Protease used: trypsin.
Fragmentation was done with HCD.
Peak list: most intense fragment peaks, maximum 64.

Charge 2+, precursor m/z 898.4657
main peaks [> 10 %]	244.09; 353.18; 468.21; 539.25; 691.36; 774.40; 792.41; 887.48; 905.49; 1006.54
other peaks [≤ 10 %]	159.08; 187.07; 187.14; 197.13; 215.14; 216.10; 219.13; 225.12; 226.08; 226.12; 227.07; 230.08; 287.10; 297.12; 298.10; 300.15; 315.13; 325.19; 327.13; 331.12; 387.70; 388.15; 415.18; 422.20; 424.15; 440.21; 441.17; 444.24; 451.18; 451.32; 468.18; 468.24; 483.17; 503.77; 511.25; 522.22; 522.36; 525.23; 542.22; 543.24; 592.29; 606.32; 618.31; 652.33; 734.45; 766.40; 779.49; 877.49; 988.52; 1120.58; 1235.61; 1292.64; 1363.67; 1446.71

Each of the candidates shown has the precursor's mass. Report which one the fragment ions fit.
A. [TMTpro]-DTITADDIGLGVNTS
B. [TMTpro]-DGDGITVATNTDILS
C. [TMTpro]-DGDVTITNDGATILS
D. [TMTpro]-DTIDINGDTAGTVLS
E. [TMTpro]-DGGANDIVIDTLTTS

C, namely [TMTpro]-DGDVTITNDGATILS.

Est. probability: 99%
What each peak is:
219.13: y2
592.29: b3
691.36: b4
792.41: b5
905.49: b6
1006.54: b7
1120.58: b8
1235.61: b9
1292.64: b10
1363.67: b11
774.40: b5-H2O
887.48: b6-H2O
988.52: b7-H2O
1446.71: b12-H2O
877.49: a6
244.09: int DGA
287.10: int NDG
331.12: int TND
388.15: int TNDG